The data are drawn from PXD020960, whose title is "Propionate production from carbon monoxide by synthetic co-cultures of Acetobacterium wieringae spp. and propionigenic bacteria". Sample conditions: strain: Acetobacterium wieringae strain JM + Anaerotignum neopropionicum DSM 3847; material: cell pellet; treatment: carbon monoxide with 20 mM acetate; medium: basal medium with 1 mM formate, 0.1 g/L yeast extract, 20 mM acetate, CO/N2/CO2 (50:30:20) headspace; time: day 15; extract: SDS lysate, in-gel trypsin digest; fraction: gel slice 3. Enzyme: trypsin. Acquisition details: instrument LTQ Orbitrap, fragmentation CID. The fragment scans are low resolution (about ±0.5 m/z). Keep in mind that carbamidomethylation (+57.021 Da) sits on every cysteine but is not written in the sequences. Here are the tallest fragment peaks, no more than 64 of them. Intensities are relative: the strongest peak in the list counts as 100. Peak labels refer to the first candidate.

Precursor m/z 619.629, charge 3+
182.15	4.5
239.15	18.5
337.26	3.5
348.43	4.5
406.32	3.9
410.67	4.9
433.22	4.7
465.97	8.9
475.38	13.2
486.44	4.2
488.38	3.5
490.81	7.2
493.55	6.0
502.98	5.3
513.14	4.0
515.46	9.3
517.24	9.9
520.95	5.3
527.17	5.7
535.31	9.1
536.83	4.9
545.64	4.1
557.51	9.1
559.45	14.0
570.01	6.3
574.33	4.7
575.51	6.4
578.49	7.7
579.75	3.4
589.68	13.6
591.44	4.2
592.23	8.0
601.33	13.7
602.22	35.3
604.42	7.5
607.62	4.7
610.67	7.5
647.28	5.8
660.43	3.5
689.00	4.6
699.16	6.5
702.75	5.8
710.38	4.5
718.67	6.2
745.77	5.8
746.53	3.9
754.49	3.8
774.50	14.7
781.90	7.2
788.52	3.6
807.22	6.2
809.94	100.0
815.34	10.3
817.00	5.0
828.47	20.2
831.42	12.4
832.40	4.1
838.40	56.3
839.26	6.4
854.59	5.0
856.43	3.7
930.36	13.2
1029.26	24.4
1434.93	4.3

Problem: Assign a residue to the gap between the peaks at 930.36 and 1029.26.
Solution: They sit 98.90 apart, and that matches valine (V) (residue mass 99.07).

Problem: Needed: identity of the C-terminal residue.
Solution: It is tyrosine (Y).

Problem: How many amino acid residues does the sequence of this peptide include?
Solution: Peptide length = 16 residues.

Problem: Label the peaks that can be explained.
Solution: 182.15 [y1 +Y]; 239.15 [y2 +G]; 828.47 [y7]; 831.42 [b7]; 930.36 [b8 +V]; 465.97 [b8++]; 1029.26 [b9 +V]; 515.46 [b9++]; 579.75 [b10++ +E]; 774.50 [b13++ +EM[Oxidation]L]; 809.94 [b14++ +A]; 838.40 [b15++ +G]; 535.31 [b5-H2O]; 832.40 [b7 isotope]

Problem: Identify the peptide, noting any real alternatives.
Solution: LINDPYDVVEEM[Oxidation]LAGY
Posterior probability: 99%

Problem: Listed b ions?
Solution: b7, b8, b9, b10, b13, b14 and b15.